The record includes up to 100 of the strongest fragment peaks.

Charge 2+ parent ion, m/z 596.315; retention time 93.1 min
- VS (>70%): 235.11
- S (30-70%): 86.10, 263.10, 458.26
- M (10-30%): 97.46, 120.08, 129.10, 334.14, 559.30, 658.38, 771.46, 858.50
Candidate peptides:
1) DFASIVTPDVK - 0.99
Theoretical neutral mass: 1190.6183 Da; Intensity explained: 96%; Backbone bonds with an ion: 6 of 10; Protein: Uncharacterized protein (CHLRE_02g086600v5, A8I8N5); Organism: Chlamydomonas reinhardtii; Precursor neutral mass: 1190.615 Da; Order not fixed by the main ion series: D1-F2, P8-K11
Fragment assignments: 86.10 imm L/I, 120.08 imm F, 129.10 y1-H2O+, 235.11 a2+, 263.10 b2+, 334.14 b3+, 458.26 y4+, 559.30 y5+, 658.38 y6+, 771.46 y7+, 858.50 y8+

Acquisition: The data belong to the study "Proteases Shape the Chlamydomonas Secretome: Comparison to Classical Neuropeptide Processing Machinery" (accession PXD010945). The specimen is from Chlamydomonas reinhardtii. Conditions of this sample: material: soluble secretome of mating gametes; extract: SDS-PAGE gel slice, tryptic digest. The digest was prepared with trypsin. MS used: Orbitrap Fusion.